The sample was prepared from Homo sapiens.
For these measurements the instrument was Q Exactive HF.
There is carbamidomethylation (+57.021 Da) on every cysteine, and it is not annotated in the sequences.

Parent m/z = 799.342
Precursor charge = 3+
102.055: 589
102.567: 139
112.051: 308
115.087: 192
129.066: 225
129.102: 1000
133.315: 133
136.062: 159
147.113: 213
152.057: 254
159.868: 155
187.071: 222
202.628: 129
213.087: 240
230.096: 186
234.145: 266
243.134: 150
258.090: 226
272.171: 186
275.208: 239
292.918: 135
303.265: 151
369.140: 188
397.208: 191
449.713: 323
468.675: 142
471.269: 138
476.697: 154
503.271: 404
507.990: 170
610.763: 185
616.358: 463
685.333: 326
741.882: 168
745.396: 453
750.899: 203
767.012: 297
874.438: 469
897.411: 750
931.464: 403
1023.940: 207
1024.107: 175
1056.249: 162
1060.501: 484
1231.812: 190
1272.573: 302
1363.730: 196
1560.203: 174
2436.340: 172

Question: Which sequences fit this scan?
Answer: RAFQLEEGEET[Phospho]EPDCKYSK (secure)

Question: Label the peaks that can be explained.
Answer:
147.113,y1+
234.145,y2+
397.208,y3+
685.333,y5+
897.411,y7+
503.271,b4+
616.358,b5+
745.396,b6+
874.438,b7+
931.464,b8+
1060.501,b9+
129.102,y1-H2O+
243.134,b4-H2O++
1272.573,b11-H3PO4+
102.055,E immonium

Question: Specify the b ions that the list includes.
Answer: b4, b5, b6, b7, b8 and b9.